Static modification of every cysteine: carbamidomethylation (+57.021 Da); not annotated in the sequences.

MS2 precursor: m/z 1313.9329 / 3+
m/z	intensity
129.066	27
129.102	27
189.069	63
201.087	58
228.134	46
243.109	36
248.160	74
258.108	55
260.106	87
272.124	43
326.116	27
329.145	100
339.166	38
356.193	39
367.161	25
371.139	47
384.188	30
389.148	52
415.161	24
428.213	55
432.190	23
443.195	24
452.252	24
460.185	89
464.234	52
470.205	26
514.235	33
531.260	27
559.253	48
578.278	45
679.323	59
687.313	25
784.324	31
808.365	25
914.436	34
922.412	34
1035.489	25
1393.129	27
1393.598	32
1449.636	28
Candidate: MGAEAVQNLLQSMDLEQECETLREELNETNSETK
Reliability: 90%
Error: -1.3 ppm; Cleavages seen: 14 of 33; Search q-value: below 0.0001; Protein's organism: Proteus mirabilis; Precursor neutral mass: 3938.777 Da; Order not fixed by the main ion series: M1-G2, N8-L9, L10-E25, S31-E32, T33-K34
Annotation: {"internal-GA": 129.066, "y_1-H2O+": 129.102, "b_2+": 189.069, "internal-AE": 201.087, "internal-VQ": 228.134, "internal-QN": 243.109, "y_2+": 248.160, "internal-EQ": 258.108, "b_3+": 260.106, "internal-AEA": 272.124, "internal-GAEA": 329.145, "internal-QNL": 356.193, "b_4-H2O+": 371.139, "b_4+": 389.148, "internal-EAVQ": 428.213, "a_5+": 432.190, "b_5+": 460.185, "y_4+": 464.234, "a_6+": 531.260, "b_6+": 559.253, "y_5+": 578.278, "y_6+": 679.323, "b_7+": 687.313, "b_8-NH3+": 784.324, "y_7+": 808.365, "b_9+": 914.436, "y_8+": 922.412, "y_9+": 1035.489}

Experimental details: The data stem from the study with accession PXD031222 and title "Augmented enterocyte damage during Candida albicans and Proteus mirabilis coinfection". The study covers Candida albicans and Proteus mirabilis HI4320. Sample conditions: strain: HI4320; medium: KBM cell culture medium; treatment: none (unconditioned medium); time: 5 h. Peptides were produced with trypsin as the protease. The mass spectrometer was Q Exactive HF.